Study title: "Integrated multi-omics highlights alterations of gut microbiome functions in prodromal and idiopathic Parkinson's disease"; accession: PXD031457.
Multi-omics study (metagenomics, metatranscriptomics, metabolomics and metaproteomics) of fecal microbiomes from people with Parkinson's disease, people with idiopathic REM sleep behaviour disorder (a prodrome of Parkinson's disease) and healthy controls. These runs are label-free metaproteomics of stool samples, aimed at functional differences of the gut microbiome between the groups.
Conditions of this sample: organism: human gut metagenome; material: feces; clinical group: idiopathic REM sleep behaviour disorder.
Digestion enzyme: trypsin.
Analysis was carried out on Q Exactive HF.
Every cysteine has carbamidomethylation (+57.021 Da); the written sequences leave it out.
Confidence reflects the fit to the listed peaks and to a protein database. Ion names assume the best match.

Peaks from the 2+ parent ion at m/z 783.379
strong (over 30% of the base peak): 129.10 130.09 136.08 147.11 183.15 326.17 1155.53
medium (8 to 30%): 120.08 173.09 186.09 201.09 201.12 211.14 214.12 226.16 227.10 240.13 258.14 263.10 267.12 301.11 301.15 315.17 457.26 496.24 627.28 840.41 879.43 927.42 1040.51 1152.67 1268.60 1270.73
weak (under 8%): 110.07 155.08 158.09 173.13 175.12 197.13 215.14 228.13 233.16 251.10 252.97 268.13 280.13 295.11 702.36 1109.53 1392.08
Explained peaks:
* 147.11 = y(1)
* 496.24 = y(4)
* 627.28 = y(5)
* 927.42 = y(8)
* 1040.51 = y(9)
* 1155.53 = y(10)
* 1268.60 = y(11)
* 201.09 = b(2)
* 840.41 = b(8)
* 129.10 = y(1)-H2O
* 130.09 = y(1)-NH3
* 201.12 = y(2)-NH3
* 315.17 = y(3)-H2O
* 280.13 = b(3)-H2O
* 173.09 = a(2)
* 301.15 = internal SNV
* 326.17 = internal PID
* 136.08 = immonium Y
Peptide: EAPIDLSNVMYS(fo)AK
Estimated confidence: strong
Calculated mass: 1564.7443 Da
Bond coverage: 9 of 13
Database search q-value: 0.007
Stretches of unproven order: E1-A2, S7-N8, Y11-A13